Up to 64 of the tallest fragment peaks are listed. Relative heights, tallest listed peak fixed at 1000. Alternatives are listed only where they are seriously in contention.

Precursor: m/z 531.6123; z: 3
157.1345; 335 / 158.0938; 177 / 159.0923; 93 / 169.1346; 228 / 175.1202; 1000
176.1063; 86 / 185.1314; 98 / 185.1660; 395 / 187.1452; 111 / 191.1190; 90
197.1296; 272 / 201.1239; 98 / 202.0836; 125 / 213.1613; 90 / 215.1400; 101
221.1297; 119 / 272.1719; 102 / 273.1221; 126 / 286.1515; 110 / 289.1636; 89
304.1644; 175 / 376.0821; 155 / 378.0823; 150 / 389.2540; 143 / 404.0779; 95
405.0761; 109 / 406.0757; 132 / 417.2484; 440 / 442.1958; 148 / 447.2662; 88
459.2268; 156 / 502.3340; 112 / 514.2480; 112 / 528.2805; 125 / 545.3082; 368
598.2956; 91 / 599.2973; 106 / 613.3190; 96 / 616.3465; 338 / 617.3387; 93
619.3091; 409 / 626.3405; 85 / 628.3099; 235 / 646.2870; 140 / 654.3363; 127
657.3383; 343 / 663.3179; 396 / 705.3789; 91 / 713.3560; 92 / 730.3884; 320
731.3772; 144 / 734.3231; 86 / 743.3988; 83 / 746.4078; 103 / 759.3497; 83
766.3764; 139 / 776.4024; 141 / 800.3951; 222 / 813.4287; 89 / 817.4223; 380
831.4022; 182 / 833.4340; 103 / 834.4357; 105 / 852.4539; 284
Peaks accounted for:
ion	m/z
y1	175.1202
y3	417.2484
b6	663.3179
y7	817.4223
y4	545.3082
y5	616.3465
y6	730.3884
y7-NH3	800.3951
y1-NH3	158.0938
y2	304.1644
b4	459.2268
b4-NH3	442.1958
b7	776.4024
b6-NH3	646.2870
internal SNA	273.1221
y4-NH3	528.2805
internal SN	202.0836
y2-H2O	286.1515
internal LS	201.1239
y6-NH3	713.3560
Proposed peptide: KSENFGLSNAQLER [very likely]
Modified residues: none; Theoretical neutral mass: 1591.7954 Da; Bonds covered: 9 of 13; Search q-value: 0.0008; Protein match: Troponin T (692913, A0A8R2C620); Organism: Bombyx mori; Measured neutral mass: 1591.815 Da; Stretches of unproven order: K1-N4, F5-G6

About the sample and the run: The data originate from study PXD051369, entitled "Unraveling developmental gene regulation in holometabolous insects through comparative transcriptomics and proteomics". The sample was obtained from Bombyx mori. Proteins were digested with trypsin. Setup: Orbitrap Exploris 480, HCD.